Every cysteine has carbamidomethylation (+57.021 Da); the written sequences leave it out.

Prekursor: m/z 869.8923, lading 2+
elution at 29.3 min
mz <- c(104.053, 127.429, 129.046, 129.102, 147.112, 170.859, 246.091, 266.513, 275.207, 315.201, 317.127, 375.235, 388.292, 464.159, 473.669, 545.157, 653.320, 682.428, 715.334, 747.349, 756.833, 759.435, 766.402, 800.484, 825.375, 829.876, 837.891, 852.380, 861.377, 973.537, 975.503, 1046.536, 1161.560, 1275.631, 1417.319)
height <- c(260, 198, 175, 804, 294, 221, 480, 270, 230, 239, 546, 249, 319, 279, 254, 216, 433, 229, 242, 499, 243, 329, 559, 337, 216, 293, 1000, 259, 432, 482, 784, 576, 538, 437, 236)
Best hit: MNAM[Oxidation]NN[Deamidated]ASENAADLKK
Certainty: 0.90
Other candidates: MNAM[Oxidation]N[Deamidated]NASENAADLKK, 0.05
These differ only in where the modification sits.
Monoisotopic mass: 1737.7662 Da; Mass error: +2.2 ppm; Order taken from the database: M1-N2, S8-E9, N10-D13
Annotation (best match): imm M 104.053 | y1-H2O 129.102 | y1 147.112 | b2 246.091 | y2 275.207 | b3 317.127 | y3 388.292 | b4 464.159 | y14 2+ 747.349 | y7 759.435 | precursor-CH4SO 2+ 837.891 | precursor-NH3 2+ 861.377 | y9 975.503 | y10 1046.536 | y11 1161.560 | y12 1275.631

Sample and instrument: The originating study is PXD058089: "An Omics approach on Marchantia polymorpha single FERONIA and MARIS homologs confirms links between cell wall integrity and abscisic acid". In terms of species, the sample is from Marchantia polymorpha. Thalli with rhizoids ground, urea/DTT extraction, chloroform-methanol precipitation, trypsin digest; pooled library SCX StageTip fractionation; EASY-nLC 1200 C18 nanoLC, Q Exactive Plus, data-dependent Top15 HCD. Experimental condition: run type: fraction series; material: thallus with rhizoids; pooled conditions: Tak-1, Tak-2, Mpfer-1, Mpmri-1; extract: strong cation exchange fractionation; fraction: SCX fraction 5. enzyme=trypsin. The peptide ions were fragmented by HCD; the mass spectrometer was Q Exactive Plus.